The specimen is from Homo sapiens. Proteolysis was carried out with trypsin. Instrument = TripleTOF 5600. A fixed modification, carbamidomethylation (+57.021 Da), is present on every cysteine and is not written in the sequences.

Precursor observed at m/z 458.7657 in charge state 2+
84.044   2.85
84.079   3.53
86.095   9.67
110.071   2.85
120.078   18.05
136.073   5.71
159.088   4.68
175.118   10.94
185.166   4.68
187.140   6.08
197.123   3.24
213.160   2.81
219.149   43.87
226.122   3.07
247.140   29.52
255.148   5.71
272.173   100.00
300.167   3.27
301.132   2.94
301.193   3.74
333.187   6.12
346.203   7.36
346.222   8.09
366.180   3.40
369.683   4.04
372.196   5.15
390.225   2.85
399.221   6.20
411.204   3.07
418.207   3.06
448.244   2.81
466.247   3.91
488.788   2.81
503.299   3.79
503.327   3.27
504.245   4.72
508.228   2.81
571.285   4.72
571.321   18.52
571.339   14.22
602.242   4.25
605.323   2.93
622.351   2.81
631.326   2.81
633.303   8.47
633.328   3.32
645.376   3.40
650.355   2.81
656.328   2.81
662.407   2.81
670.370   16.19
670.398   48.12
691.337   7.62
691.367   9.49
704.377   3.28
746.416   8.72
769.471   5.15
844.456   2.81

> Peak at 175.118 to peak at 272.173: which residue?
The gap is 97.055, which matches proline (P), residue mass 97.053.

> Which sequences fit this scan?
FVVLADPR (high)

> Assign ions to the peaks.
175.118 y1
272.173 y2
571.321 y5
670.398 y6
769.471 y7
247.140 b2
255.148 y2-NH3
219.149 a2
185.166 internal VL-CO
213.160 internal VL
86.095 imm L/I
120.078 imm F

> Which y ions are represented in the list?
y1, y2, y5, y6 and y7.

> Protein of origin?
Trafficking protein particle complex subunit 4 (TRAPPC4, Q9Y296), residues 155 to 162.